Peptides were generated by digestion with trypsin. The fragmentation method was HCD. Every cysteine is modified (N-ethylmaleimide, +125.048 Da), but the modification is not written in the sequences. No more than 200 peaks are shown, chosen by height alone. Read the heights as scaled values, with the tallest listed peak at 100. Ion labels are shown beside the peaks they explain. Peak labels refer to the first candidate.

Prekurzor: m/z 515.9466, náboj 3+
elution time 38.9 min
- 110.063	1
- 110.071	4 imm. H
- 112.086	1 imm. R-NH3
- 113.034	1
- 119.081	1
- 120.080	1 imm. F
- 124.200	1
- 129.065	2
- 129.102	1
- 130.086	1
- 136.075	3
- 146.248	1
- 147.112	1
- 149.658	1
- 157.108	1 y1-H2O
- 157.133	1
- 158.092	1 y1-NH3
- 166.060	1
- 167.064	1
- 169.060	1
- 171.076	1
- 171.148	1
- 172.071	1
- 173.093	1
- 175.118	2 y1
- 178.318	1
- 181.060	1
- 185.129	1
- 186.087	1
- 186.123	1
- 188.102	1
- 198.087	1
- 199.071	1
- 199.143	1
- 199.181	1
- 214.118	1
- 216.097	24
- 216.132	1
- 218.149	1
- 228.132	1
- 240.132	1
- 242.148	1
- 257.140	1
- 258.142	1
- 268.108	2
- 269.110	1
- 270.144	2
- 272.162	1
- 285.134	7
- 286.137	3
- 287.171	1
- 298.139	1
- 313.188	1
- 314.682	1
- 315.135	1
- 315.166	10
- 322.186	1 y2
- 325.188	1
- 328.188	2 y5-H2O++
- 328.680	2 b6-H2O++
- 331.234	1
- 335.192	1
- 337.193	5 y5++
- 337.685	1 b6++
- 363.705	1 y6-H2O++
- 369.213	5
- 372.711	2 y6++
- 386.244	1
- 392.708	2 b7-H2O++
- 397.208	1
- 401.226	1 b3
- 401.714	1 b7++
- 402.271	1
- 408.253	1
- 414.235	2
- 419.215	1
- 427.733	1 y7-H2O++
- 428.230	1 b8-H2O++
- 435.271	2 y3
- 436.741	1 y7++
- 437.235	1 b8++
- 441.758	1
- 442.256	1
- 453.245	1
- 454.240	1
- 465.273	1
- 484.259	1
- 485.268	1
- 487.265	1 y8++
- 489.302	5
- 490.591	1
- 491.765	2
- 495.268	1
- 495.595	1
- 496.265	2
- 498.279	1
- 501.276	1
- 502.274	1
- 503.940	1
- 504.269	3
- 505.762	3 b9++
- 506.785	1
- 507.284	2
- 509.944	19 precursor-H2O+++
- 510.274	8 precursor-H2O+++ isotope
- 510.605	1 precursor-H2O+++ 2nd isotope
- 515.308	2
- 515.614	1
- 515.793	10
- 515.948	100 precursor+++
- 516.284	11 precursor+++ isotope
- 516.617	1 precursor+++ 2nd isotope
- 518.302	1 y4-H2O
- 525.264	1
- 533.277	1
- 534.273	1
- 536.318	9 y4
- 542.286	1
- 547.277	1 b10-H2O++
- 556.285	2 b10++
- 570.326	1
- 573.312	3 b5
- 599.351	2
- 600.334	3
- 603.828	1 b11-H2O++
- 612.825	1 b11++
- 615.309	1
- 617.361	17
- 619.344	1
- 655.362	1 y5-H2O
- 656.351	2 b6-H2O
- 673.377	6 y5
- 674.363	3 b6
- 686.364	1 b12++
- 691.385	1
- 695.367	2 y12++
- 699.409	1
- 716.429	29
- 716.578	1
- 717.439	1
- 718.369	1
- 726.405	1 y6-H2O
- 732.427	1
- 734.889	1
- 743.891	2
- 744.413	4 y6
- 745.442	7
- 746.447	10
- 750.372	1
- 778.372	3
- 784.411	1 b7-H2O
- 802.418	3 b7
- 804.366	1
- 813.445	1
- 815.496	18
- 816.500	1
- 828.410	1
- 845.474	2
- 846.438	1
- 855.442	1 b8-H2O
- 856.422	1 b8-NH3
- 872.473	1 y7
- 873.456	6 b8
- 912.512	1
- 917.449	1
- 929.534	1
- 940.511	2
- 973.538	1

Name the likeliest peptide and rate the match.
1. RPFTATQAHTLFR (near certain)
Probably co-isolated: TNVVQSALAK (2+), giving y1 147.112, b2 216.097, y2 218.149, b3 315.166, y3 331.234, y4 402.271, b4 414.235, y5 489.302, y6 617.361, y7 716.429, b8 813.445, y8 815.496, y9 929.534